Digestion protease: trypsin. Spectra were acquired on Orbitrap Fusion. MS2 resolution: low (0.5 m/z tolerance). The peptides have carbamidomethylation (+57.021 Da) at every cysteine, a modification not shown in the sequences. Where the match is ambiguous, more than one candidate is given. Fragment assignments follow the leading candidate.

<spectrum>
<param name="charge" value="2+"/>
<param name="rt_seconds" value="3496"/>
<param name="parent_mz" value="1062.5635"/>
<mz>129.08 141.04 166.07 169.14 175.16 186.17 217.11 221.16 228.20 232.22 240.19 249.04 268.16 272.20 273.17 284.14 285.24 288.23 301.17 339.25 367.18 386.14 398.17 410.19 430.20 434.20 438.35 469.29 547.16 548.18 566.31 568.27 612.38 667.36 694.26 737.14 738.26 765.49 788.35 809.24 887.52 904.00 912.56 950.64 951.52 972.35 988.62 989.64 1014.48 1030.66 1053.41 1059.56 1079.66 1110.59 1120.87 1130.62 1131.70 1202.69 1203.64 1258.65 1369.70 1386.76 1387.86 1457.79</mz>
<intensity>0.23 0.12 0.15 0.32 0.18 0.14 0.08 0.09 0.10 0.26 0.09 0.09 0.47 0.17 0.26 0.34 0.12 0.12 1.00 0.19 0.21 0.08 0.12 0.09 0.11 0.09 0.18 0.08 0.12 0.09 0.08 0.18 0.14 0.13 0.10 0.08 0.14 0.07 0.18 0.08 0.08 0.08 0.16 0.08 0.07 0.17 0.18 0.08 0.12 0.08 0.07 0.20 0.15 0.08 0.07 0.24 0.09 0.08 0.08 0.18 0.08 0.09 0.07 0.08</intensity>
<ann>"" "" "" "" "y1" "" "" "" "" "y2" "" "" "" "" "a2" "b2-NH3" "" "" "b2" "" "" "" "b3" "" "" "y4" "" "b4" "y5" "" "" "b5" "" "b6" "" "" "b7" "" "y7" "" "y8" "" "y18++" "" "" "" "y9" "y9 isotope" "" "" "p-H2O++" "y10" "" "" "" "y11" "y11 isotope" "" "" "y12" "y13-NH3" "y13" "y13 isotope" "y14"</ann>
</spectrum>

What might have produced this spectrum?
{"YHPAVVAQQAATVQILSDGR": "99%"}

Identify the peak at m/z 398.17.
m/z: 398.17 | Ion: b3 | Description: the first 3 residues (YHP), charge 1+

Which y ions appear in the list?
y1, y2, y4, y5, y7, y8, y9, y10, y11, y12, y13, y14 and y18.

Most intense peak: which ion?
Identity of m/z 301.17: b2 - the first 2 residues (YH), charge 1+.